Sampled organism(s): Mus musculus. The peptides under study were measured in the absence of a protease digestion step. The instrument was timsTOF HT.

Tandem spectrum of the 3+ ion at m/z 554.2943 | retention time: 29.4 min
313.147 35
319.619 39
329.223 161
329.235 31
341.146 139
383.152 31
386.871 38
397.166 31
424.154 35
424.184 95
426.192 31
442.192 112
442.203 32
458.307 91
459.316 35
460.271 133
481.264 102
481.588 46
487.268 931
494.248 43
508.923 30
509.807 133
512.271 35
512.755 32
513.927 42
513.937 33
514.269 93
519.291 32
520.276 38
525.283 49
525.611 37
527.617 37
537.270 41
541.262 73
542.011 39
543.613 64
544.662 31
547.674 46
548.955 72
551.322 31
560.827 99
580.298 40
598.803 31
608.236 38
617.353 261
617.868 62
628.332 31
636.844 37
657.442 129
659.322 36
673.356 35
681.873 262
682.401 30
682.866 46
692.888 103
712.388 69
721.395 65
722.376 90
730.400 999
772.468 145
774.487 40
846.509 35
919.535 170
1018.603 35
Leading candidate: SNPENTVFDAKRLIG 99%
Calculated monoisotopic mass: 1659.8580 Da
Intensity explained: 65%
Bond coverage: 9 of 14
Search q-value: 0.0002
Species: Mus musculus
Observed mass: 1659.861 Da
Stretches of unproven order: N5-T6, A10-K11, R12-G15
Assigned peaks:
730.400 y13^2
487.268 y13^3
681.873 y12^2
617.353 y11^2
919.535 y8
329.223 y6^2
772.468 y7
341.146 internal-NPE
460.271 y8^2
509.807 y9^2
657.442 y6
442.192 internal-PENT
458.307 y4
541.262 internal-PENTV
721.395 y13-H2O^2
525.283 y14^3
1018.603 y9
673.356 y12-NH3^2
551.322 y10-H2O^2